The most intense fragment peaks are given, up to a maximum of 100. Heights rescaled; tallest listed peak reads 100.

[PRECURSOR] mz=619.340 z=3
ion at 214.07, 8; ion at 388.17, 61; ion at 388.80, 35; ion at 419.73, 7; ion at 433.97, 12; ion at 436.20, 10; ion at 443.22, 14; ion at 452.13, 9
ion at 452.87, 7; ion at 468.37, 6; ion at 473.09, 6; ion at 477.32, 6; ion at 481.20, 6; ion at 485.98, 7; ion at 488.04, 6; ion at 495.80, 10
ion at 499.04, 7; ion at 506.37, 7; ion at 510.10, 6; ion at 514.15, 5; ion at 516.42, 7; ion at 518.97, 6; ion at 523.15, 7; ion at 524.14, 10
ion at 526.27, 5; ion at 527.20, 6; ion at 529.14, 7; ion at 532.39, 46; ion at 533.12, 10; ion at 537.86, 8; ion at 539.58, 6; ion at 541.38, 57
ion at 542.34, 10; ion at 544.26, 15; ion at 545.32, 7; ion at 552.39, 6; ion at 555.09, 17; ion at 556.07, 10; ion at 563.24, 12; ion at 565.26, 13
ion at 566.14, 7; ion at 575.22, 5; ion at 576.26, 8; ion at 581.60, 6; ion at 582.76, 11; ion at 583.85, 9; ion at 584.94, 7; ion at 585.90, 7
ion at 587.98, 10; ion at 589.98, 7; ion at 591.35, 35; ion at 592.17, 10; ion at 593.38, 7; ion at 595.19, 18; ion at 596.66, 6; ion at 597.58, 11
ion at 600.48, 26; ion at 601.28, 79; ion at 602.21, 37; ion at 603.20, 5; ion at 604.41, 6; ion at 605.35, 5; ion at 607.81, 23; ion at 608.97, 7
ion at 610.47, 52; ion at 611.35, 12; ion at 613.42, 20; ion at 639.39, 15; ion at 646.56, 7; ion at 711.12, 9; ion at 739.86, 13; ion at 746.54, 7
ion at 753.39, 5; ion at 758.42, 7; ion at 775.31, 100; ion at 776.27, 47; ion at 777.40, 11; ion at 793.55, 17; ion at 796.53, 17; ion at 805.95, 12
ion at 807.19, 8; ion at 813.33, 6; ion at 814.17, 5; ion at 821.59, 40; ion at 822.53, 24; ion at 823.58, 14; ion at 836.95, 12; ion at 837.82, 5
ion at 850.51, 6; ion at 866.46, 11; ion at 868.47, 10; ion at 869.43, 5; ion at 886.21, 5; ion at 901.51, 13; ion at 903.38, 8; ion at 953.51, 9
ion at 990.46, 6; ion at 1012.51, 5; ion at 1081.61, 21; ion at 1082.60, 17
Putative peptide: NVAKLLNISQPLENM[+15.9949]R
Confidence: 0.99
Modified residues: oxidation on M15
Chemical formula: C79H138N24O25S
Calculated mass: 1854.9986 Da
Matched intensity: 39%
Bond coverage: 10 of 15
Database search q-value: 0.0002
Peaks accounted for: b2 at 214.07, y6++ at 388.17, b8++ at 433.97, y3 at 436.20, b9++ at 477.32, y8++ at 495.80, b5 at 526.27, b10-H2O++ at 532.39, b10++ at 541.38, y9++ at 552.39, y4 at 565.26, b11++ at 589.98, parent-H2O+++ at 613.42, b6 at 639.39, b12++ at 646.56, b13++ at 711.12, b7 at 753.39, y6 at 775.31, y6 iso1 at 776.27, y14++ at 821.59, b8 at 866.46, y7 at 903.38, b9 at 953.51, y8 at 990.46, b10 at 1081.61, b10 iso1 at 1082.60

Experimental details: Spectra were acquired by CID fragmentation; the instrument was Orbitrap Fusion ETD. Low-resolution MS/MS; allow 0.5 m/z on fragment masses. Source: synthetic peptides.